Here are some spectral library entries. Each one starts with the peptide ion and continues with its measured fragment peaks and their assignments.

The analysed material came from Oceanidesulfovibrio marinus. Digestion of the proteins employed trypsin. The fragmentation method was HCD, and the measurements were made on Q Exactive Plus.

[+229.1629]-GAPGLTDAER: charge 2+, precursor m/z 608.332
110.071; I=6
112.087; I=8 (R-NH3 immonium)
116.071; I=4
136.075; I=8
152.077; I=7
152.085; I=6
158.092; I=13 (y1-NH3)
167.055; I=4
175.119; I=100 (y1)
187.071; I=5 (int. DA)
201.086; I=5 (int. AE)
217.082; I=5 (int. TD)
220.291; I=4
221.317; I=3
221.329; I=4
225.042; I=8
230.170; I=39 (intact tag)
239.094; I=7
248.180; I=10
251.102; I=13
269.124; I=10
279.097; I=4
283.128; I=5
287.134; I=9 (y2-NH3)
287.191; I=18 (b1)
313.197; I=7
323.173; I=5
329.192; I=4
330.233; I=27 (a2)
340.161; I=4
358.172; I=5 (y3-NH3)
358.228; I=60 (b2)
358.692; I=10
375.198; I=98 (y3)
376.275; I=10
412.228; I=4
421.233; I=3
473.327; I=20
484.239; I=5 (int. PGLTD)
512.302; I=12 (b4)
539.806; I=4
554.284; I=43
575.759; I=4
575.818; I=5
576.803; I=5
586.318; I=10
597.395; I=5 (a5)
599.324; I=18 (p-H2O 2+)
625.385; I=17 (b5)
636.393; I=3
645.337; I=8
716.375; I=8
726.435; I=7 (b6)
787.412; I=9
841.460; I=57 (b7)
858.429; I=33 (y8)
912.497; I=8 (b8)
929.468; I=5 (y9)
986.489; I=8
1013.544; I=3 (a9)
1041.538; I=17 (b9)
1057.526; I=22
1058.528; I=27
1061.536; I=19
Posterior probability: 0.99

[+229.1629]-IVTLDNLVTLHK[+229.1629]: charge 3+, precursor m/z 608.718
110.072; I=22 (H immonium)
120.081; I=3
156.077; I=2
183.113; I=3 (int. VT-H2O)
187.144; I=7
200.139; I=4 (int. NL-CO)
201.124; I=7 (int. VT)
228.135; I=3 (int. NL)
229.118; I=3 (int. LD)
230.077; I=12 (int. DN)
230.170; I=28 (intact tag)
251.150; I=3 (int. LH)
257.171; I=69 (y2 2+)
296.197; I=5
298.140; I=2
313.713; I=16 (y3 2+)
315.260; I=4 (a1)
319.726; I=4
328.731; I=3
330.166; I=3 (int. TLD)
343.161; I=5 (int. LDN)
343.254; I=9 (b1)
352.198; I=2 (int. TLH)
355.232; I=2 (y4-H2O 2+)
356.209; I=3
364.237; I=25 (y4 2+)
375.273; I=3
376.276; I=73 (y1)
386.242; I=6
413.771; I=9 (y5 2+)
420.756; I=2
442.323; I=15 (b2)
443.266; I=10
485.811; I=2
491.296; I=2
495.325; I=3 (y2-H2O)
499.808; I=20
512.332; I=3
513.335; I=100 (y2)
525.361; I=3 (b3-H2O)
527.336; I=4 (y7 2+)
543.371; I=18 (b3)
549.342; I=3
582.348; I=3
590.861; I=4
591.360; I=5
599.867; I=8
602.714; I=6 (p-H2O 3+)
626.419; I=28 (y3)
638.444; I=2 (b4-H2O)
656.456; I=18 (b4)
727.467; I=72 (y4)
741.947; I=2
771.482; I=37 (b5)
826.536; I=17 (y5)
834.009; I=4
857.533; I=2 (a6)
884.520; I=3
885.525; I=79 (b6)
970.612; I=3 (a7)
998.610; I=32 (b7)
1097.680; I=8 (b8)
1180.717; I=6 (b9-H2O)
1198.726; I=3 (b9)
Posterior probability: 0.99

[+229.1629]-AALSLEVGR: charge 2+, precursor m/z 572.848
100.051; I=8
102.055; I=38 (E immonium)
112.087; I=14 (R-NH3 immonium)
115.087; I=7
116.071; I=8
120.081; I=6
136.076; I=8
143.208; I=8
143.215; I=8
143.334; I=6
157.108; I=5 (y1-H2O)
158.092; I=33 (y1-NH3)
172.108; I=11
173.150; I=7
175.119; I=80 (y1)
188.159; I=5
197.129; I=8
215.114; I=33 (y2-NH3)
216.584; I=5
230.170; I=93 (intact tag)
232.140; I=8 (y2)
243.134; I=5 (int. LE)
245.077; I=7
248.181; I=17
273.212; I=22 (a1)
274.187; I=7
301.206; I=38 (b1)
301.668; I=12
314.182; I=19 (y3-NH3)
329.238; I=16
331.208; I=100 (y3)
334.221; I=5
344.249; I=6 (a2)
372.244; I=38 (b2)
376.275; I=12
407.747; I=7
460.280; I=6
471.312; I=8
485.327; I=28 (b3)
542.276; I=12
551.836; I=6
554.351; I=11 (b4-H2O)
561.327; I=12
563.843; I=22 (p-H2O 2+)
603.289; I=6
631.291; I=6
660.368; I=21 (y6)
667.434; I=6 (b5-H2O)
685.443; I=31 (b5)
690.365; I=7
717.382; I=7
773.446; I=19 (y7)
786.490; I=9 (a6)
805.396; I=15
807.392; I=9
814.487; I=91 (b6)
844.489; I=34 (y8)
913.555; I=17 (b7)
915.523; I=21
970.574; I=12 (b8)
972.555; I=6
986.563; I=35
988.566; I=47
989.572; I=63
Posterior probability: 0.99